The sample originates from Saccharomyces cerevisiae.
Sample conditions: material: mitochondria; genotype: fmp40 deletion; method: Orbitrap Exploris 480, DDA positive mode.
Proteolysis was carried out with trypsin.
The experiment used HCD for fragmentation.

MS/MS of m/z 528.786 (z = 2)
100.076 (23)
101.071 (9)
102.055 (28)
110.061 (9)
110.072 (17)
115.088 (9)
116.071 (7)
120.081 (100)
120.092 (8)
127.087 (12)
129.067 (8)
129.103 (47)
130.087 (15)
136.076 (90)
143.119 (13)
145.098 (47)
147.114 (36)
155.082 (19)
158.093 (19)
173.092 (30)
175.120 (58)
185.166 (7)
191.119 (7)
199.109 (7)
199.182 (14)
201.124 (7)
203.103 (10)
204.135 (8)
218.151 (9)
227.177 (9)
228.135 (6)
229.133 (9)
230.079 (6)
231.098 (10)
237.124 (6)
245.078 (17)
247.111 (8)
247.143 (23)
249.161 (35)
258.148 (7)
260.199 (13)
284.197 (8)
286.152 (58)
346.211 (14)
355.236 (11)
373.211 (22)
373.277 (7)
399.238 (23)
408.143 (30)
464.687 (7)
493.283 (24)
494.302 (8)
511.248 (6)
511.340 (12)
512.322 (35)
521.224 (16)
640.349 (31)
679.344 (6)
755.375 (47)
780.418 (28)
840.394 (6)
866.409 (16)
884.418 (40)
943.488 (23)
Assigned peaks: {"E immonium": 102.055, "y1-H2O": 129.103, "y1-NH3": 130.087, "Y immonium": 136.076, "y1": 147.114, "a2": 249.161, "y2": 260.199, "y3": 373.277, "int. YDE": 408.143, "b4": 521.224, "y6": 780.418, "y7": 943.488}
Likeliest peptide: LYDEYLLK (prob. 99%)
Molecular formula: C51H77N9O15
Explained intensity: 28%
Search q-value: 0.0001
Protein: MIOREX complex component 12 (MRX12, P47084)
Residues: 351-358
Species: Saccharomyces cerevisiae
Neutral mass: 1055.557 Da
Residues whose order the peaks leave open: D3-E4